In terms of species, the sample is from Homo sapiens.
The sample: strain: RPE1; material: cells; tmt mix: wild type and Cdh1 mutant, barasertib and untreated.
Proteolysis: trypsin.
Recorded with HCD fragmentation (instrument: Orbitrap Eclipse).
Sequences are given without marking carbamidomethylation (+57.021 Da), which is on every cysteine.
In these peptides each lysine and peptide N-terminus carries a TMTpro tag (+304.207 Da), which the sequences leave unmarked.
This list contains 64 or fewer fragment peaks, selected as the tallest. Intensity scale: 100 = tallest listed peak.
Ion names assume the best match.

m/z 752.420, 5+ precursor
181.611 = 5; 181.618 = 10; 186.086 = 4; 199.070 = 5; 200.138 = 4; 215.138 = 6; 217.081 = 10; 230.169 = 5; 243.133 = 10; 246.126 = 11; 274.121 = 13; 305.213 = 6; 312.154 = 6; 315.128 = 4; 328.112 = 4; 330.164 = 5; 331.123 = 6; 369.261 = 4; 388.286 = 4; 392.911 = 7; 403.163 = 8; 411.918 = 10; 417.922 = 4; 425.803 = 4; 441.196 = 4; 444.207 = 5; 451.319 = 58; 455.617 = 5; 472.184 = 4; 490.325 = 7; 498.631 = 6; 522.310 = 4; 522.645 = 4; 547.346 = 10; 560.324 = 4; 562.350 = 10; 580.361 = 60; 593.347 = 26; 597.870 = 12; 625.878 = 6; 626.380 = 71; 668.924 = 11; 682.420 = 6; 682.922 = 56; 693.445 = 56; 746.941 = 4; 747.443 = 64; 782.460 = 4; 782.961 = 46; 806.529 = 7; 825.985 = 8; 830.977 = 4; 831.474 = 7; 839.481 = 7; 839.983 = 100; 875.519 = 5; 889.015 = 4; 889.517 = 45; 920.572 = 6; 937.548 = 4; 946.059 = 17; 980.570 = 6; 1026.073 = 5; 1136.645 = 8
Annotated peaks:
186.086: int(AN)
199.070: int(ES-18)
215.138: int(LE-28)
217.081: int(ES)
243.133: int(LE)
246.126: int(LC-28)
274.121: int(LC)
305.213: cleaved tag
312.154: int(LES-18)
315.128: int(EAN)
330.164: int(LES)
331.123: int(SEN)
369.261: b1^2
403.163: int(CLE)
425.803: b2^2
444.207: int(ISEN)
451.319: y1
490.325: b3^2
547.346: b4^2
562.350: y2-18
580.361: y2
597.870: b5^2
626.380: b6^2
682.922: b7^2
693.445: y3
747.443: b8^2
782.961: b9^2
806.529: y4
830.977: b10-18^2
831.474: b10-17^2
839.983: b10^2
889.517: b11^2
920.572: y5
937.548: b12-17^2
946.059: b12^2
1026.073: b13^2
1136.645: y7
Putative peptide: KLENTGIEANVLCLESEISENILEK - 0.99
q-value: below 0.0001
Source protein: Protein SCAF11 (SCAF11, Q99590)
Position in protein: 494-518
Taxon: Homo sapiens
Measured neutral mass: 3757.064 Da
Residues whose order the peaks leave open: L14-I18, S19-E20